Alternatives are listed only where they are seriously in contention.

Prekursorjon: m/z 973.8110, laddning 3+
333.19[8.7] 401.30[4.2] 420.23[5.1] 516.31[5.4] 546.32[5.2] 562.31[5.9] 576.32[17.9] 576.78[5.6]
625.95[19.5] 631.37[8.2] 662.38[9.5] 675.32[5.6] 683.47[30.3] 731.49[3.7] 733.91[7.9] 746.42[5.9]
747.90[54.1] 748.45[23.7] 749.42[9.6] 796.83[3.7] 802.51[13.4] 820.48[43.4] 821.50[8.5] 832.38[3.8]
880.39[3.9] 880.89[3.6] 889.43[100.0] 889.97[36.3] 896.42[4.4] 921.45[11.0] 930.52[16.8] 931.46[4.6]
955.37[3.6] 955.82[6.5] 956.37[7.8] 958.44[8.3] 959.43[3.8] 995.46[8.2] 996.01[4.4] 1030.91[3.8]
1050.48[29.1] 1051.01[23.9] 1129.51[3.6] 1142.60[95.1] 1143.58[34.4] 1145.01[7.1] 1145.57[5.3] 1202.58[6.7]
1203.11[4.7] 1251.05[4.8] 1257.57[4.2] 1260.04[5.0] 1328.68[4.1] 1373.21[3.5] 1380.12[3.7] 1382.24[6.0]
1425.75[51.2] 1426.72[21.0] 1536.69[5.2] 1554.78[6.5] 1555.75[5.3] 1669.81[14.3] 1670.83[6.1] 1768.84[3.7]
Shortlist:
1. [TMTpro]-DLESAPPHVDEPADPDAIDDDLLR | very strong
Modifications: a TMTpro tag on the N-terminus
Calculated mass: 2918.4106 Da
Mass error: +0.2 ppm
Matched intensity: 74%
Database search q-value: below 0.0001
Protein match: RNA polymerase sigma-70 factor, ECF subfamily (KY5_4846, A0A291QEE8)
Position in protein: 92-115
Species: Streptomyces formicae
Observed mass: 2918.411 Da
Order not shown by the fragments: L2-E3, S4-A5, P6-H8, P15-D16, A17-I18
Marked peaks:
- 401.30: y3
- 420.23: b1
- 516.31: y4
- 576.32: b8++
- 625.95: b9++
- 631.37: y5
- 662.38: b3
- 683.47: b10++
- 731.49: b4-H2O
- 746.42: y6
- 747.90: b11++
- 802.51: b5-H2O
- 820.48: b5
- 821.50: b5 13C
- 889.43: b14++
- 930.52: y8
- 931.46: y8 13C
- 995.46: b16++
- 1050.48: y19++
- 1129.51: y21++
- 1142.60: y10
- 1143.58: y10 13C
- 1145.01: b19++
- 1202.58: b20++
- 1257.57: y11
- 1260.04: b21++
- 1328.68: y12
- 1373.21: b23++
- 1425.75: y13
- 1426.72: y13 13C
- 1554.78: y14
- 1555.75: y14 13C
- 1669.81: y15
- 1670.83: y15 13C
- 1768.84: y16

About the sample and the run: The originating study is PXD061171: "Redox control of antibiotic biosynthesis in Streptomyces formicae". Sample: Streptomyces formicae. The sample: material: whole-cell biomass; medium: SFM agar; time: 5 days growth. Digestion of the proteins employed trypsin. Precursors were fragmented using CID; instrument: Orbitrap Eclipse. Fragments were measured at unit resolution, so match them within 0.5 m/z.